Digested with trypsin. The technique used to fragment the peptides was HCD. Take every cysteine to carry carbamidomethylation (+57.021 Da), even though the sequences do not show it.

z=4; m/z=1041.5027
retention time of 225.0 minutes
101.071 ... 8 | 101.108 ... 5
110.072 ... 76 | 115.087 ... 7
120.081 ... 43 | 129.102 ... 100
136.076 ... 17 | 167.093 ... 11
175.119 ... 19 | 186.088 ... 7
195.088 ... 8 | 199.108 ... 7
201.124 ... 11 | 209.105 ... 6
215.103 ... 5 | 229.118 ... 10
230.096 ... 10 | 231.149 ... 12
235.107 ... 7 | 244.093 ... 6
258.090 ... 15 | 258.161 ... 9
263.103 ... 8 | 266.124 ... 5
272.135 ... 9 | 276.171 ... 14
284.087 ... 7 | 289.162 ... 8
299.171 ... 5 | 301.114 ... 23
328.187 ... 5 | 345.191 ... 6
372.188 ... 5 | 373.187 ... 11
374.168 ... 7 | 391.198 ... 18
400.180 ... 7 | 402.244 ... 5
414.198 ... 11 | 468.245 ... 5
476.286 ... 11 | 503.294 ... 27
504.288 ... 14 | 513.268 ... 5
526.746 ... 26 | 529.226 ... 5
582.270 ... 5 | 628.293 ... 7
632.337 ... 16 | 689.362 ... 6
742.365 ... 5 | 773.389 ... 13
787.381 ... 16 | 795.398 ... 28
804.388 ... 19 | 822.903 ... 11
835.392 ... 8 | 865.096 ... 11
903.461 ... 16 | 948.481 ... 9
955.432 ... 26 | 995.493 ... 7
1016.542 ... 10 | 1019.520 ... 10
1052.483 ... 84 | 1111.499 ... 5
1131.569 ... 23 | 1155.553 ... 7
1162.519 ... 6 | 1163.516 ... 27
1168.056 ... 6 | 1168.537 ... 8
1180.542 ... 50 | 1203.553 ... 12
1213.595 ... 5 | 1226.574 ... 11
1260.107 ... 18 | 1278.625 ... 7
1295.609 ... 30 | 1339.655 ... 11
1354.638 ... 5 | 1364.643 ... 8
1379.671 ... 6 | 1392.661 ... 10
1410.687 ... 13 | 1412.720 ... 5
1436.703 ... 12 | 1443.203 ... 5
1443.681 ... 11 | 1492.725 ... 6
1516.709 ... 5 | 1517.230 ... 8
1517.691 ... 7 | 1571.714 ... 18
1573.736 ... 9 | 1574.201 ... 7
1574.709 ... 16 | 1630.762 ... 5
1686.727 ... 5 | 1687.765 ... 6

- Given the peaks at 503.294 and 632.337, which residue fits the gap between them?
  Peak-to-peak difference 129.043; matches glutamate (E), residue mass 129.043.

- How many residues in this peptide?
  A total of 35 residues.

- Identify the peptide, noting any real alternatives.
  * KFDLGQDVIDFTGHALALYRTDDYLDQPCYETINR (high)

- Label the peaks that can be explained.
  1052.483 = y8+; 110.072 = imm(H); 1180.542 = y9+; 120.081 = imm(F); 1295.609 = y21++; 795.398 = y6+; 503.294 = y4+; 1163.516 = y9-NH3+; 526.746 = y8++; 955.432 = y7+; 301.114 = int(GQD); 1131.569 = b10+; 804.388 = b7+; 175.119 = y1+; 391.198 = b3+; 1260.107 = y20++; 1571.714 = y12+; 136.076 = imm(Y); 903.461 = b8+; 632.337 = y5+; 787.381 = b14++; 258.090 = int(PC); 504.288 = b4+; 276.171 = b2+; 1436.703 = b13+; 1203.553 = y19++; 414.198 = int(DLGQ); 373.187 = b3-H2O+; 201.124 = int(DL-CO); 167.093 = int(GH-CO); 476.286 = a4+; 822.903 = b15++; 229.118 = int(DL); 1016.542 = b9+; 230.096 = int(PC-CO); 1392.661 = y23++; 272.135 = y2-NH3+; 258.161 = b2-H2O+; 263.103 = int(FD); 289.162 = y2+; 101.071 = imm(Q); 195.088 = int(GH); 374.168 = b3-NH3+; 186.088 = int(GQ); 235.107 = int(FD-CO); 1278.625 = b11+; 400.180 = int(GQDV); 1162.519 = y9-H2O+; 689.362 = b6+; 1379.671 = b12+; 209.105 = int(HA); 244.093 = int(QD); 266.124 = int(GHA); 1111.499 = y17++; 328.187 = int(DVI); 215.103 = int(DV); 1630.762 = y27++; 1686.727 = y13+; 402.244 = y3+; 1516.709 = y25++; 101.108 = a1+; 299.171 = int(LGQ)

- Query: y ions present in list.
  y1, y2, y3, y4, y5, y6, y7, y8, y9, y12, y13, y17, y19, y20, y21, y23, y25 and y27.

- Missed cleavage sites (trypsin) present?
  2, after K1 and R20.

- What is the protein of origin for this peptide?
  Rab GDP dissociation inhibitor beta (GDI2, P50395), residues 174 to 208.